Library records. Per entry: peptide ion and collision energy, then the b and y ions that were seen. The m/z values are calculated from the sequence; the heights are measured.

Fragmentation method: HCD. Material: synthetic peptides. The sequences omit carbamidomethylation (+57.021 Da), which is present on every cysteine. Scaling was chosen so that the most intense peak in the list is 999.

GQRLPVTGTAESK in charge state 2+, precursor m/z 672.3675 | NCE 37
147.113/430 = y1
186.087/70 = b2
234.145/999 = y2
342.188/370 = b3
363.187/180 = y3
405.235/60 = b8 2+
434.225/120 = y4
455.272/220 = b4
455.759/60 = b9 2+
491.277/40 = b10 2+
535.272/120 = y5
592.294/70 = y6
651.394/380 = b6
693.341/130 = y7
752.441/150 = b7
809.463/210 = b8
889.463/280 = y9
910.510/220 = b9
981.548/370 = b10
1002.547/50 = y10
1110.590/679 = b11
1197.622/110 = b12

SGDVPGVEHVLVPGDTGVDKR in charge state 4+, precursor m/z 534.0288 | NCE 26
145.061/80 = b2
175.119/10 = y1
260.088/440 = b3
303.214/80 = y2
338.193/60 = y6 2+
359.156/90 = b4
472.743/360 = y9 2+
522.278/40 = y10 2+
559.969/60 = y16 3+
574.331/20 = y5
578.820/20 = y11 2+
592.320/999 = y17 3+
625.343/70 = y18 3+
628.354/10 = y12 2+
663.685/30 = y19 3+
675.378/20 = y6
682.692/30 = y20 3+
696.883/20 = y13 2+
839.450/10 = y16 2+
847.427/20 = y8
887.976/60 = y17 2+
944.480/130 = y9

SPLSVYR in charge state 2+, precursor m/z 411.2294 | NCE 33
175.119/190 = y1
185.092/220 = b2
298.176/40 = b3
338.182/70 = y2
367.713/130 = y6 2+
437.251/120 = y3
524.283/999 = y4
637.367/729 = y5
647.340/20 = b6
734.420/60 = y6

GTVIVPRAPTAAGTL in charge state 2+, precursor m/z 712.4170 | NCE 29
132.102/30 = y1
159.076/70 = b2
233.150/100 = y2
258.145/240 = b3
290.171/30 = y3
371.229/320 = b4
470.297/100 = b5
477.772/20 = y10 2+
596.346/10 = b13 2+
630.346/20 = y7
646.870/10 = b14 2+
723.451/20 = b7
794.488/40 = b8
857.484/20 = y9
954.537/999 = y10
992.589/30 = b10
1053.605/280 = y11
1063.626/90 = b11
1134.663/130 = b12
1166.689/150 = y12
1191.684/120 = b13
1265.758/10 = y13
1292.732/10 = b14